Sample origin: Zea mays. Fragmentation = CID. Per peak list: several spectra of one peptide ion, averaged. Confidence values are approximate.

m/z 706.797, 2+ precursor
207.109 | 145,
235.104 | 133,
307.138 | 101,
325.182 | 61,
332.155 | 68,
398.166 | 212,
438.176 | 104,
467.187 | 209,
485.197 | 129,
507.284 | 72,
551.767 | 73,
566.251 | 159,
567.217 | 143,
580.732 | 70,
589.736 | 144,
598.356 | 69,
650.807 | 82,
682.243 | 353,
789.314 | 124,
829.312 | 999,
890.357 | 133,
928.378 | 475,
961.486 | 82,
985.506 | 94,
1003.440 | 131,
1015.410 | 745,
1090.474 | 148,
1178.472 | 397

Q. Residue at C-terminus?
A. Lysine, written K.

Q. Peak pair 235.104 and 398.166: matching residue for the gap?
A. The difference is 163.062, which corresponds to tyrosine (Y), residue mass 163.063.

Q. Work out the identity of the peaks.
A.
m/z 207.109: a2
m/z 235.104: b2
m/z 307.138: y2
m/z 398.166: b3
m/z 438.176: y3
m/z 467.187: b4-H2O
m/z 485.197: b4
m/z 566.251: b5-H2O
m/z 567.217: y4
m/z 580.732: y9-H2O 2+
m/z 589.736: y9 2+
m/z 682.243: y5
m/z 829.312: y6
m/z 928.378: y7
m/z 1015.410: y8
m/z 1178.472: y9

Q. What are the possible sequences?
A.
1. SFYSVFDEMC[+57.0215]K, secure

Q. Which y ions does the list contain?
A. y2, y3, y4, y5, y6, y7, y8 and y9.